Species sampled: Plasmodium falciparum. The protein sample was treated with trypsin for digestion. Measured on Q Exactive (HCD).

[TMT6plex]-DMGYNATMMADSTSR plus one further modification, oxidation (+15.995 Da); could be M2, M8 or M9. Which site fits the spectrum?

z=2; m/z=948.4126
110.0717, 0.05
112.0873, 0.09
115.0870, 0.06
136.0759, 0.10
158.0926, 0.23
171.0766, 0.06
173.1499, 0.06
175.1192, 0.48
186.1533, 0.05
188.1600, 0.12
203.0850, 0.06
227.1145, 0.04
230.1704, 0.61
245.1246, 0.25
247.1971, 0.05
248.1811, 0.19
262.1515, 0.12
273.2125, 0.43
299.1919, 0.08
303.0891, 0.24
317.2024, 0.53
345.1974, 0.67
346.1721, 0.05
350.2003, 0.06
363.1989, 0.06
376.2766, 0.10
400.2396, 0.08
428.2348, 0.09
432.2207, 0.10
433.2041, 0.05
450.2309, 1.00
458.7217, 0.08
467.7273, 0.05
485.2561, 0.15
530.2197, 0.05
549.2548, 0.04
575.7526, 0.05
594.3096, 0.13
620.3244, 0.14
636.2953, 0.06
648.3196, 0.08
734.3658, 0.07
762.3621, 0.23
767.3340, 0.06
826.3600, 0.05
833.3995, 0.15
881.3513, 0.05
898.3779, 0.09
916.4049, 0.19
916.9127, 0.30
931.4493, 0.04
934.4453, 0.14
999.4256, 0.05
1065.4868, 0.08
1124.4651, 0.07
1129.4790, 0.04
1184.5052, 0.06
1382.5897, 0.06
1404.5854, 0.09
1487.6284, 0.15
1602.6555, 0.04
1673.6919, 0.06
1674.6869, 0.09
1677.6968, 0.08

The evidence from y8 at 898.3779, y11 at 1184.5052 and y13 at 1404.5854 fits M2 and not M8. The fragment evidence, y8 at 898.3779, y11 at 1184.5052 and y13 at 1404.5854, agrees with M2 but not with M9. Result: site M2, [TMT6plex]-DM[Oxidation]GYNATMMADSTSR.

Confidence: 0.99
Fragment matches: y1 (175.1192), y2 (262.1515), y3 (363.1989), y4 (450.2309), y6 (636.2953), y7 (767.3340), y8 (898.3779), y9 (999.4256), y11 (1184.5052), y13 (1404.5854), b1 (345.1974), b3 (549.2548), b5 (826.3600), b8 (1129.4790), y1-NH3 (158.0926), y2-NH3 (245.1246), y3-NH3 (346.1721), y4-H2O (432.2207), y4-NH3 (433.2041), y8-NH3 (881.3513), y14-CH4SO (1487.6284), b2-CH4SO (428.2348), b3-CH4SO (485.2561), b4-CH4SO (648.3196), b5-CH4SO (762.3621), b6-CH4SO (833.3995), b7-CH4SO (934.4453), b8-CH4SO (1065.4868), b11-CH4SO (1382.5897), a1 (317.2024), int MA (203.0850), imm(R-NH3) (112.0873), imm(Y) (136.0759), intact tag (230.1704)